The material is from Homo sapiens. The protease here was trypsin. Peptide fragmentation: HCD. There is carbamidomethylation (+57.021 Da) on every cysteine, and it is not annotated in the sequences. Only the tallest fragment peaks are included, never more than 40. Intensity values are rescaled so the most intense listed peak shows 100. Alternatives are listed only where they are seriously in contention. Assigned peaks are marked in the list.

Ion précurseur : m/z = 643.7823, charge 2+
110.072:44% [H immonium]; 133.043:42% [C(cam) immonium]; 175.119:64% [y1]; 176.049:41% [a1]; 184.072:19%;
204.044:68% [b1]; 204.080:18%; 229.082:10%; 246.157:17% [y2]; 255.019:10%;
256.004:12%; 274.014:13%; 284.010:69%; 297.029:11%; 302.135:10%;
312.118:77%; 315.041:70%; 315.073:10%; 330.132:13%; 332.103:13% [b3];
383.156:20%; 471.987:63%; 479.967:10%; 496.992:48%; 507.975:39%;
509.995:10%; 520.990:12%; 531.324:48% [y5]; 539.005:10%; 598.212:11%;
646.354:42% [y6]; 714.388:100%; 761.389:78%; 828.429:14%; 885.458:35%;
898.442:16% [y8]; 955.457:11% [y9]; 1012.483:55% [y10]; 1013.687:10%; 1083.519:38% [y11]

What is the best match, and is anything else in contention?
(carb)-CAGGHDDATLAR (high, 99%)

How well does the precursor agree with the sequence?
The error is +2.4 ppm relative to the theoretical m/z of 643.7808.

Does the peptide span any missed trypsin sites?
Zero.

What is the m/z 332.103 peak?
That peak, m/z 332.103, is b3: the first 3 residues (CAG), charge 1+.